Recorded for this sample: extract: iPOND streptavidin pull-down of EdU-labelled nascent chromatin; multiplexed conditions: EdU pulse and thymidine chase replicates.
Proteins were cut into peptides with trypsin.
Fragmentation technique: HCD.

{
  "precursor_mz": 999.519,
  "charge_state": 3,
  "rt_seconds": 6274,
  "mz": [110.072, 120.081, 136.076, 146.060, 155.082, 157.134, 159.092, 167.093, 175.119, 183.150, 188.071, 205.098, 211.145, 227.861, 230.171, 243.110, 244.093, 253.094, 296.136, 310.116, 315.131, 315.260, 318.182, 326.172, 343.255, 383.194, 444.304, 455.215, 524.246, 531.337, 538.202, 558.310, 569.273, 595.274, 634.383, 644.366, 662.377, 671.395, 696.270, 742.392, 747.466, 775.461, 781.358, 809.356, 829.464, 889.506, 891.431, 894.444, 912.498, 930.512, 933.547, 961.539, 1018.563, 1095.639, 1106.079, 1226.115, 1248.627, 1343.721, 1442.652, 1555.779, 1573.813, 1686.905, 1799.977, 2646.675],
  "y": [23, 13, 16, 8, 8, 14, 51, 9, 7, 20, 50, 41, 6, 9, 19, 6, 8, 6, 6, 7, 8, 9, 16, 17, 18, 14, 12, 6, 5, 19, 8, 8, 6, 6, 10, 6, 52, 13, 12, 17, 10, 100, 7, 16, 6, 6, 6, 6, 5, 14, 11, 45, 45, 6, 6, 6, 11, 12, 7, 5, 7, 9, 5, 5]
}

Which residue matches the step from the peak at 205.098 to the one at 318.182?
The gap amounts to 113.084; the matching residue is leucine or isoleucine (L/I) at residue mass 113.084.

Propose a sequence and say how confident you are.
1) (+229.16)-ITSMLWGPLDETIITGHDNGNIAIW (confident)

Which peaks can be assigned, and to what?
110.072 imm H; 155.082 internal-GP; 159.092 imm W; 183.150 internal-PL-CO; 205.098 y1; 211.145 internal-PL; 230.171 tag ion; 253.094 internal-HD; 296.136 internal-TGH; 310.116 internal-GHD; 315.260 a1; 318.182 y2; 326.172 internal-PLD; 343.255 b1; 383.194 internal-GPLD; 444.304 b2; 455.215 internal-PLDE; 531.337 b3; 634.383 a4; 644.366 b4-H2O; 662.377 b4; 747.466 a5; 775.461 b5; 933.547 a6; 961.539 b6; 1018.563 b7; 1343.721 b10; 1573.813 b12; 1686.905 b13; 1799.977 b14

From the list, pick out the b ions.
b1, b2, b3, b4, b5, b6, b7, b10, b12, b13 and b14.

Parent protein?
Eukaryotic translation initiation factor 3 subunit I (eIF3i, O02195), residues 150 to 174.

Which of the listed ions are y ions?
y1 and y2.

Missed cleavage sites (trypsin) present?
No site was missed.